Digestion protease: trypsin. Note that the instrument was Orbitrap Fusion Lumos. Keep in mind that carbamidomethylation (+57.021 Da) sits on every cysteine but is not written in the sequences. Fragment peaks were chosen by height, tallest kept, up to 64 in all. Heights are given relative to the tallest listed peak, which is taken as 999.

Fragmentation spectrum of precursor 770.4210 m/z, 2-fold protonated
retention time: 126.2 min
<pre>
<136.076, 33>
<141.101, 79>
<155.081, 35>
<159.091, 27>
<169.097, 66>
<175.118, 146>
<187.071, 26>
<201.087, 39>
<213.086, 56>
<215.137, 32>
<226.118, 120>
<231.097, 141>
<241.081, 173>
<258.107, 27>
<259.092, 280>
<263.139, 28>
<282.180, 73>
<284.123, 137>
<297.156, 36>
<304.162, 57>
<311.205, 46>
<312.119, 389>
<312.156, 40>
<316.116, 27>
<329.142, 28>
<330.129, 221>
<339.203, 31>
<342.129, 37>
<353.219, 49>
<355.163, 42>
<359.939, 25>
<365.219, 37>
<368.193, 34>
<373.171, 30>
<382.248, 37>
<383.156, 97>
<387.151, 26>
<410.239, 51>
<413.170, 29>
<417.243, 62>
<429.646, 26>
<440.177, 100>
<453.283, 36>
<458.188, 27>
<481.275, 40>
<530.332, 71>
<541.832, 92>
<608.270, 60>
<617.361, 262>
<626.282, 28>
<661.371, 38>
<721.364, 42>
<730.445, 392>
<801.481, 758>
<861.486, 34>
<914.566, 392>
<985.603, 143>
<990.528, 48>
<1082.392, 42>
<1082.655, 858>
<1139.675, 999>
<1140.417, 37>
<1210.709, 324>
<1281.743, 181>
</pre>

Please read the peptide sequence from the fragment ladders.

Given a precursor m/z of 770.4210 and a charge of 2+, the neutral mass equals 1538.827 Da.

The y-ion series, read from the C-terminus, with a start of 19.018 (water plus a proton):
y1 175.118: +156.100 = R
y2 304.162: +129.044 = E
y3 417.243: +113.081 = L/I
y4 530.332: +113.089 = L/I
y5 617.361: +87.029 = S
y6 730.445: +113.084 = L/I
y7 801.481: +71.036 = A
y8 914.566: +113.085 = L/I
y9 985.603: +71.037 = A
y10 1082.655: +97.052 = P
y11 1139.675: +57.020 = G
y12 1210.709: +71.034 = A
y13 1281.743: +71.034 = A
The gap from the last y ion to the whole peptide (MH+) is 258.09, which corresponds to tentatively E + E

b-ion ladder, read starting at the N-terminus, from a single proton (1.007):
b2 259.092: +258.085 = tentatively E + E
b3 330.129: +71.037 = A
b? 458.188: +128.059 = maybe Q, or A + G; order not shown
b? 626.282: +168.094 = maybe A + P; order not shown

Result: [258.085]AAGPALALSLLER, incomplete where a mass is shown. L is written for L/I.

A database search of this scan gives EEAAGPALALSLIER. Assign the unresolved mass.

EE accounts for the 258.085 gap (calc. 258.085).
Its calculated mass is 1538.830 Da, and the precursor gives 1538.827.

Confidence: 0.99
Interpreted peaks: 141.101: int PA-CO, 155.081: int GP, 169.097: int PA, 175.118: y1, 201.087: int EA, 226.118: int AGP, 231.097: a2, 241.081: b2-H2O, 259.092: b2, 282.180: int PAL, 297.156: int AAGP, 304.162: y2, 312.119: b3-H2O, 330.129: b3, 339.203: int GPAL, 353.219: int PALA, 383.156: b4-H2O, 417.243: y3, 440.177: b5-H2O, 458.188: b5, 530.332: y4, 541.832: y10 2+, 608.270: b7-H2O, 617.361: y5, 626.282: b7, 730.445: y6, 801.481: y7, 914.566: y8, 985.603: y9, 1082.655: y10, 1139.675: y11, 1210.709: y12, 1281.743: y13